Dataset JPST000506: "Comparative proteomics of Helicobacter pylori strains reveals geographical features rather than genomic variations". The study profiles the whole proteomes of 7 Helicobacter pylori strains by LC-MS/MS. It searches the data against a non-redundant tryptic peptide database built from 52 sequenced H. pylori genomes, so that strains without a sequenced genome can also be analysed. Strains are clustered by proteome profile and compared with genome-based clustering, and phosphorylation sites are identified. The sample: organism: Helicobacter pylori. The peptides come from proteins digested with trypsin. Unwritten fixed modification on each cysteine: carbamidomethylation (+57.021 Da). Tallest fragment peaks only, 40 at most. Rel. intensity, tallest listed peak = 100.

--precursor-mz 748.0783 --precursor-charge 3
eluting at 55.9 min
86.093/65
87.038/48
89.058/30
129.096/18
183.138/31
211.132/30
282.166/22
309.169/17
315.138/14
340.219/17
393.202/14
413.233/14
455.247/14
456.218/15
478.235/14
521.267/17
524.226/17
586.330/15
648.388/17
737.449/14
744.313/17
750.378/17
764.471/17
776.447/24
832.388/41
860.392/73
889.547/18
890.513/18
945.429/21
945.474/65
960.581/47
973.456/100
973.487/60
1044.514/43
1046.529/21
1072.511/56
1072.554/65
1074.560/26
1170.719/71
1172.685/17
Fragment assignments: 889.547 (y7), 960.581 (y8), 1170.719 (y10), 860.392 (b7), 973.487 (b8), 1072.554 (b9), 478.235 (b8-H2O 2+), 832.388 (a7), 945.474 (a8)
Hits:
1. WSERDSVLVPLALQQILFK (prob. 0.90)
Mods: none
Chemical formula: C105H168N26O28
Monoisotopic mass: 2241.2521 Da
Matched intensity: 36%
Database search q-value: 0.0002
Source protein: 2-amino-4-hydroxy-6-hydroxymethyldihydropteridine pyrophosphokinase (folK, O25680)
Protein positions: 141-159
Species: Helicobacter pylori